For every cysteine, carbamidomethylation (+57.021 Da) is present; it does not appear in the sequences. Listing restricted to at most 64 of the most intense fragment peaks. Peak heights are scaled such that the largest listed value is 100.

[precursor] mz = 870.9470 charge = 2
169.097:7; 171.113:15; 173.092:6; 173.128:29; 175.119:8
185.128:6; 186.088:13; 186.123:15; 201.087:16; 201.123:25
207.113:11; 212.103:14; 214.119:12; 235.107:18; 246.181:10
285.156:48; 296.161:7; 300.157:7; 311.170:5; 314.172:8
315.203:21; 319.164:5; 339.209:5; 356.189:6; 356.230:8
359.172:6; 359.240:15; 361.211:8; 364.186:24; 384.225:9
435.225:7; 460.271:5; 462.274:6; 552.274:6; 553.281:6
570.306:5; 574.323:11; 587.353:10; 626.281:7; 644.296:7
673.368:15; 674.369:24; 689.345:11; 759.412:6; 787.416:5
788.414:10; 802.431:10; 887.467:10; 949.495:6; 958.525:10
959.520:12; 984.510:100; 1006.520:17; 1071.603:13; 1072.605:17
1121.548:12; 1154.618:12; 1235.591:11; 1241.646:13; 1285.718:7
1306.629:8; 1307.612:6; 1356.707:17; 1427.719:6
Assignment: EALADSGLPGAGDIDALR - 90%
Modified residues: none | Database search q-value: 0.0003 | Protein match: Amidase, hydantoinase/carbamoylase (Family) (Rmet_1945, Q1LM02) | Position in protein: 166-183 | Organism: Cupriavidus metallidurans | Neutral mass: 1739.879 Da
Fragment ions:
a2: 173.092
y1: 175.119
int GAG: 186.088
b2: 201.087
b3-18: 296.161
int LAD: 300.157
b3: 314.172
y3: 359.240
y9-18^2: 435.225
y5: 587.353
b7-18: 626.281
b7: 644.296
y7: 759.412
y9: 887.467
y10: 984.510
y12: 1154.618
y13: 1241.646
y15: 1427.719

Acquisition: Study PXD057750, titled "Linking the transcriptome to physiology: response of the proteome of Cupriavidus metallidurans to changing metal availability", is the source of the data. Sampled organism(s): Cupriavidus metallidurans CH34. Sample conditions: medium: Tris-buffered mineral salt medium with sodium gluconate. The sample was digested using trypsin. Instrument: Orbitrap Exploris 480 (fragmentation by HCD).